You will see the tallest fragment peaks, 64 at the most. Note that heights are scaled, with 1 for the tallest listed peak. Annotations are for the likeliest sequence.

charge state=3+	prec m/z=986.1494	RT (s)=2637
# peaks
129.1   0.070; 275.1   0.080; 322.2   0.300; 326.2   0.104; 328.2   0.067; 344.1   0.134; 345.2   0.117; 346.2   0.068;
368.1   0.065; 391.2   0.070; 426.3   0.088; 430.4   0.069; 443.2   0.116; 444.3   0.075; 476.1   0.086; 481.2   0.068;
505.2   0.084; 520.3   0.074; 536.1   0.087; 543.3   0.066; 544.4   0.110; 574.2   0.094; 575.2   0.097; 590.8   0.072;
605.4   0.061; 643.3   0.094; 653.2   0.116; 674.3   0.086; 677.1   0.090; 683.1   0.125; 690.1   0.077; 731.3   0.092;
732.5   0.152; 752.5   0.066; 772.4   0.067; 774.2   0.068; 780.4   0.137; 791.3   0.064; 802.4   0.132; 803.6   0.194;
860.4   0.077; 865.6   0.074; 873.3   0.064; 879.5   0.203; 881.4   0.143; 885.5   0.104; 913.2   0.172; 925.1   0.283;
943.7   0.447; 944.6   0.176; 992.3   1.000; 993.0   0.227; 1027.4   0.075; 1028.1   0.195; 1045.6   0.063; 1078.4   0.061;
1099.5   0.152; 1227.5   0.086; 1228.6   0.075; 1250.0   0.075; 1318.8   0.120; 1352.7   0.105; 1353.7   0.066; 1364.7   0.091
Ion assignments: b3 (322.2), y3 (476.1), y8^2 (481.2), b5 (574.2), y4 (575.2), y5 (674.3), b13^2 or y11^2 (683.1), y6 (731.3), y12^2 (732.5), b7 (802.4), y7 (860.4), b16^2 (865.6), b8-18 (885.5), y24^3 (925.1), y16^2 (943.7), y17^2 (992.3), y18^2 (1027.4), y10 (1227.5), y10 iso1 (1228.6), b13 or y11 (1364.7)
Peptide: IAHHDDLTAPPPVEVHEHTEGVVWDR [high, 99%]
Modified residues: none
Formula: C131H194N38O41
Calculated monoisotopic mass: 2955.4264 Da
Mass error: +0.0 ppm
Intensity explained: 44%
From protein: Ribonuclease Z (rnz, A0R0Z8)
Protein's organism: Mycolicibacterium smegmatis
Neutral mass: 2955.426 Da

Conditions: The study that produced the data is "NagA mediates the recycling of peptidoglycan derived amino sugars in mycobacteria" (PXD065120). This sample is of Mycolicibacterium smegmatis origin. Sample conditions: material: whole cells; medium: Middlebrook 7H9; time: mid-exponential phase (OD600 0.8); genotype: nagA deletion mutant. enzyme=trypsin. The peptides were measured on Orbitrap Fusion. Low-resolution MS/MS; allow 0.5 m/z on fragment masses.